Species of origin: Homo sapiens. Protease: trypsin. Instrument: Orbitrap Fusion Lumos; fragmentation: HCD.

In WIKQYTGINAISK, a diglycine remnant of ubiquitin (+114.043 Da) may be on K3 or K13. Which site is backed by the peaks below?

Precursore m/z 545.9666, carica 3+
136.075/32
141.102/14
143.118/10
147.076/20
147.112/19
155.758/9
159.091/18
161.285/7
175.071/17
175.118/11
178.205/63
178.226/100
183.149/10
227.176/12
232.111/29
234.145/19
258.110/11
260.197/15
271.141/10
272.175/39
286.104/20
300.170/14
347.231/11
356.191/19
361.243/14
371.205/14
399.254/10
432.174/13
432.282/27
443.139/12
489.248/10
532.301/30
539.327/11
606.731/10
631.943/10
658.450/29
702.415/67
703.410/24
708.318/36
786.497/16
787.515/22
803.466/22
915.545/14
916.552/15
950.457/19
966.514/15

site: K3 | peptide: WIK[+114.0429]QYTGINAISK. The observation of y2 at 234.145, y7 at 702.415 and y8 at 803.466 is consistent with K3 and inconsistent with K13.

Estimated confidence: firm
Ions assigned:
* 702.415 = y7
* 272.175 = a2
* 136.075 = immonium Y
* 532.301 = y5
* 803.466 = y8
* 234.145 = y2
* 356.191 = GINA internal
* 147.112 = y1
* 159.091 = immonium W
* 966.514 = y9
* 300.170 = b2
* 347.231 = y3